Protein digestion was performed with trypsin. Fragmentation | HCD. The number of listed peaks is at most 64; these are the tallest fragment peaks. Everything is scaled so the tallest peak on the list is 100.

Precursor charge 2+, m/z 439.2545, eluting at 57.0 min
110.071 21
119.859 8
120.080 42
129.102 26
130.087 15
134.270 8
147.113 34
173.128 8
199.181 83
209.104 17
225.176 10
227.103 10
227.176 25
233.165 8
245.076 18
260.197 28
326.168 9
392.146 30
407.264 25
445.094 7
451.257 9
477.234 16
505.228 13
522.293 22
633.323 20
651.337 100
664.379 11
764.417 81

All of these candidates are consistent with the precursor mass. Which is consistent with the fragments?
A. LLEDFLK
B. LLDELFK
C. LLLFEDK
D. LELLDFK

LLEDFLK, candidate A. Number of matched b and y ions: 8 for A, 6 for B, 5 for C and 3 for D.

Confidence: 0.99
Identified fragments: 651.34: y5, 199.18: a2, 764.42: y6, 120.08: imm. F, 147.11: y1, 392.15: internal-EDF, 260.20: y2, 129.10: y1-H2O, 227.18: b2, 407.26: y3, 522.29: y4, 633.32: y5-H2O, 245.08: internal-ED, 130.09: y1-NH3, 505.23: internal-LEDF, 326.17: y5^2